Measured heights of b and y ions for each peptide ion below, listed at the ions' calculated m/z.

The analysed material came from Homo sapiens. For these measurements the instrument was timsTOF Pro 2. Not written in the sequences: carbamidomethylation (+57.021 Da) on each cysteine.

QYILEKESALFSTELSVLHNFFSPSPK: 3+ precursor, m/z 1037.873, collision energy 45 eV
244.166 : 72 "y2"
258.145 : 7 "y5^2+"
292.129 : 49 "b2"
405.213 : 72 "b3"
428.250 : 56 "y4"
462.235 : 66 "y8^2+"
515.282 : 92 "y5"
518.297 : 74 "b4"
530.764 : 98 "y9^2+"
587.306 : 53 "y10^2+"
588.319 : 90 "b10^2+"
647.340 : 25 "b5"
661.853 : 91 "b11^2+"
662.351 : 80 "y6"
775.435 : 89 "b6"
801.420 : 100 "y14^2+"
895.460 : 93 "y16^2+"
904.477 : 8 "b7"
920.472 : 68 "b16^2+"
923.462 : 7 "y8"
1026.549 : 49 "b18^2+"
1060.521 : 57 "y9"
1061.054 : 40 "y19^2+"
1062.547 : 17 "b9"
1095.078 : 89 "b19^2+"
1104.570 : 71 "y20^2+"
1169.092 : 84 "y21^2+"
1173.605 : 69 "y10"
1175.631 : 7 "b10"
1233.139 : 85 "y22^2+"
1272.674 : 66 "y11"
1299.168 : 57 "b22^2+"
1342.684 : 58 "b23^2+"
1359.706 : 58 "y12"
1472.790 : 44 "y13"

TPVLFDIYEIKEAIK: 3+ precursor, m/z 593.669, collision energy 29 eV
260.197 : 32 "y2"
298.176 : 33 "b3"
351.231 : 43 "y6^2+"
411.260 : 19 "b4"
460.277 : 39 "y4"
497.284 : 35 "y8^2+"
553.826 : 42 "y9^2+"
558.329 : 23 "b5"
588.372 : 47 "y5"
611.340 : 31 "y10^2+"
673.356 : 37 "b6"
684.874 : 43 "y11^2+"
701.456 : 27 "y6"
724.887 : 34 "b12^2+"
741.416 : 100 "y12^2+"
760.406 : 29 "b13^2+"
786.440 : 16 "b7"
790.950 : 29 "y13^2+"
830.498 : 27 "y7"
839.477 : 23 "y14^2+"
949.503 : 25 "b8"
993.562 : 20 "y8"
1106.646 : 24 "y9"
1221.672 : 12 "y10"
1368.741 : 19 "y11"

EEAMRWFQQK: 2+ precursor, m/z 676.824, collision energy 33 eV
259.092 : 62 "b2"
275.171 : 26 "y2"
330.130 : 28 "b3"
403.230 : 69 "y3"
461.170 : 48 "b4"
550.298 : 59 "y4"
617.271 : 77 "b5"
736.378 : 37 "y5"
803.350 : 82 "b6"
892.479 : 52 "y6"
950.419 : 82 "b7"
1023.519 : 33 "y7"
1078.477 : 100 "b8"
1094.556 : 27 "y8"
1206.536 : 49 "b9"
1223.599 : 31 "y9"

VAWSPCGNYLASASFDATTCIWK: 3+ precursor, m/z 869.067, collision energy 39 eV
333.192 : 78 "y2"
444.224 : 100 "b4"
446.276 : 59 "y3"
571.271 : 71 "y9^2+"
606.307 : 95 "y4"
701.308 : 71 "b6"
707.354 : 70 "y5"
808.402 : 34 "y6"
879.439 : 85 "y7"
924.435 : 15 "y16^2+"
994.466 : 75 "y8"
1035.435 : 47 "b9"
1081.488 : 54 "y19^2+"
1125.004 : 68 "y20^2+"
1141.535 : 41 "y9"
1148.519 : 49 "b10"
1219.556 : 51 "b11"
1228.567 : 64 "y10"
1386.636 : 14 "y12"
1457.673 : 35 "y13"

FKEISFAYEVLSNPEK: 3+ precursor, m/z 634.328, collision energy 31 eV
276.171 : 34 "b2"
373.208 : 49 "y3"
487.251 : 28 "y4"
574.283 : 40 "y5"
648.827 : 44 "y11^2+"
687.367 : 100 "y6"
752.398 : 68 "b6"
786.436 : 27 "y7"
823.435 : 30 "b7"
915.478 : 42 "y8"
986.498 : 28 "b8"
1115.541 : 25 "b9"

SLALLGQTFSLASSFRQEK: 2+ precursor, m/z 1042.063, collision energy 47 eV
385.245 : 81 "b4"
498.329 : 77 "b5"
560.315 : 74 "y4"
881.448 : 68 "y7"
931.525 : 100 "b9"
952.485 : 76 "y8"
1152.601 : 57 "y10"
1202.678 : 57 "b12"
1585.797 : 12 "y14"

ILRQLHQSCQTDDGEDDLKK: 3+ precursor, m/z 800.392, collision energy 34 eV
275.208 : 75 "y2"
445.272 : 86 "b7^2+"
488.788 : 77 "b8^2+"
632.833 : 100 "b10^2+"
740.870 : 18 "b12^2+"
747.388 : 62 "y6"
761.478 : 73 "b6"
798.383 : 14 "b13^2+"
804.410 : 7 "y7"
888.379 : 70 "y15^2+"
1034.464 : 75 "y9"
1135.511 : 22 "y10"
1263.570 : 38 "y11"
1510.633 : 48 "y13"

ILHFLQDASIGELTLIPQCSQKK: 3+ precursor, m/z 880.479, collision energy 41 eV
364.234 : 48 "b3"
438.224 : 71 "y7^2+"
494.766 : 24 "y8^2+"
511.303 : 62 "b4"
513.274 : 71 "b9^2+"
598.327 : 51 "b11^2+"
601.832 : 45 "y10^2+"
624.387 : 54 "b5"
658.374 : 65 "y11^2+"
752.445 : 12 "b6"
769.914 : 66 "b14^2+"
826.456 : 69 "b15^2+"
875.440 : 100 "y7"
938.509 : 38 "b8"
988.524 : 29 "y8"
1025.542 : 44 "b9"
1101.609 : 33 "y9"
1138.625 : 46 "b10"
1195.647 : 46 "b11"
1202.656 : 35 "y10"
1315.740 : 5 "y11"
1324.690 : 16 "b12"
1437.774 : 25 "b13"

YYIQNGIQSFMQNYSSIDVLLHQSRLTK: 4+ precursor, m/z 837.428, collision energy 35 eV
440.218 : 24 "b3"
568.277 : 67 "b4"
597.870 : 41 "y10^2+"
655.383 : 60 "y11^2+"
682.320 : 47 "b5"
711.925 : 100 "y12^2+"
739.341 : 33 "b6"
798.957 : 48 "y14^2+"
852.425 : 62 "b7"
880.489 : 63 "y15^2+"
937.510 : 88 "y16^2+"
980.484 : 28 "b8"
1001.539 : 54 "y17^2+"
1067.060 : 52 "y18^2+"
1067.516 : 36 "b9"
1248.139 : 73 "y21^2+"
1390.213 : 45 "y24^2+"
1473.683 : 32 "b12"

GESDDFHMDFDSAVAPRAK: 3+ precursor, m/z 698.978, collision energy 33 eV
321.208 : 60 "y6^2+"
374.251 : 69 "y3"
389.130 : 71 "b4"
400.243 : 89 "y8^2+"
471.304 : 76 "y4"
504.157 : 45 "b5"
531.291 : 100 "y10^2+"
542.341 : 78 "y5"
641.409 : 76 "y6"
648.727 : 94 "b11^2+"
654.324 : 65 "y12^2+"
692.243 : 57 "b12^2+"
712.446 : 66 "y7"
722.854 : 66 "y13^2+"
727.762 : 78 "b13^2+"
788.285 : 26 "b7"
796.388 : 68 "y14^2+"
799.478 : 69 "y8"
853.901 : 63 "y15^2+"
911.415 : 88 "y16^2+"
914.505 : 49 "y9"
954.931 : 52 "y17^2+"
1034.352 : 31 "b9"
1061.574 : 57 "y10"
1176.601 : 14 "y11"
1296.447 : 6 "b11"
1383.479 : 35 "b12"

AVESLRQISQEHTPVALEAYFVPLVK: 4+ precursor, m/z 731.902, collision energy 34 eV
456.318 : 81 "y4"
555.386 : 65 "y5"
689.857 : 90 "b12^2+"
702.455 : 100 "y6"
740.381 : 84 "b13^2+"
838.442 : 63 "b15^2+"
865.518 : 26 "y7"
873.960 : 90 "b16^2+"
930.502 : 93 "b17^2+"
936.555 : 100 "y8"
984.547 : 48 "b9"
995.024 : 65 "b18^2+"
1030.542 : 66 "b19^2+"
1241.648 : 16 "b11"

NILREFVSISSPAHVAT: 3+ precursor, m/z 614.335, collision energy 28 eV
298.164 : 72 "y6^2+"
341.218 : 63 "b3"
387.219 : 41 "b6^2+"
427.230 : 56 "y4"
436.753 : 56 "b7^2+"
441.738 : 67 "y9^2+"
480.269 : 86 "b8^2+"
580.327 : 75 "b10^2+"
595.320 : 76 "y6"
623.843 : 62 "b11^2+"
626.362 : 50 "b5"
682.352 : 42 "y7"
750.894 : 30 "y14^2+"
769.384 : 100 "y8"
773.430 : 62 "b6"
807.436 : 42 "y15^2+"
872.499 : 40 "b7"
882.468 : 57 "y9"
959.531 : 65 "b8"
969.500 : 43 "y10"
1068.568 : 38 "y11"
1072.615 : 39 "b9"
1159.647 : 30 "b10"
1246.679 : 35 "b11"